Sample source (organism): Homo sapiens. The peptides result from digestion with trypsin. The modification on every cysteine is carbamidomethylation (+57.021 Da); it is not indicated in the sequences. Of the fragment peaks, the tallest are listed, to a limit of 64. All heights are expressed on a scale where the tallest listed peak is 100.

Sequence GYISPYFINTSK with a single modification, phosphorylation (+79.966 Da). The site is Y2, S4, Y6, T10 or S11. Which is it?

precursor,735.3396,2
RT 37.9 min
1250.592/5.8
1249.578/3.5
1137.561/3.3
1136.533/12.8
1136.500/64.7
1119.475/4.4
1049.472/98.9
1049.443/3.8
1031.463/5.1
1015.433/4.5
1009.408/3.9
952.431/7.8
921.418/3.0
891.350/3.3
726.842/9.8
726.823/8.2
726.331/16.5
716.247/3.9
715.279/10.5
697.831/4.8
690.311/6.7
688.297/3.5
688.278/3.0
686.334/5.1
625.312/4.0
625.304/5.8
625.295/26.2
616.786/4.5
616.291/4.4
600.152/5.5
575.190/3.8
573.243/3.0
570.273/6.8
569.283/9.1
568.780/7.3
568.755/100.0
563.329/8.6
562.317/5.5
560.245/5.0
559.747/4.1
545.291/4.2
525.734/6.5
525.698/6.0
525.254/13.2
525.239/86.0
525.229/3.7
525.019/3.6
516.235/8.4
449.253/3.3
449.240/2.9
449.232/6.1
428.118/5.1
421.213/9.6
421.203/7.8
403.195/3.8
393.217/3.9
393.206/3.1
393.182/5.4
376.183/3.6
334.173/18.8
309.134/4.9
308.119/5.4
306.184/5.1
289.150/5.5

site: Y6 | peptide: GYISPY[Phospho]FINTSK. For b4 at 421.203, y8^2 at 525.239 and y8 at 1049.472, Y6 gives a match and placement on S4 gives none. With the modification on Y6 there is a fit to y8^2 at 525.239, y9^2 at 568.755 and y8 at 1049.472; with it on Y2 there is not. The fragment evidence, y4 at 449.232 and y5 at 562.317, agrees with Y6 but not with T10.

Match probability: 99%
Explained peaks: a3 306.18; b3 334.17; b4-H2O 403.20; b4 421.20; int. SPY[Phospho] 428.12; y4 449.23; y8-H2O^2 516.24; y8^2 525.24; y5-NH3 545.29; y9-H2O^2 559.75; y9-NH3^2 560.25; y5 562.32; y9^2 568.76; int. SPY[Phospho]F 575.19; y10-H2O^2 616.29; y10-NH3^2 616.79; y10^2 625.30; y11-H2O^2 697.83; int. PY[Phospho]FIN 715.28; precursor-H2O^2 726.33; precursor-NH3^2 726.82; y7 952.43; y8-H2O 1031.46; y8 1049.47; y9-NH3 1119.48; y9 1136.50; y10 1249.58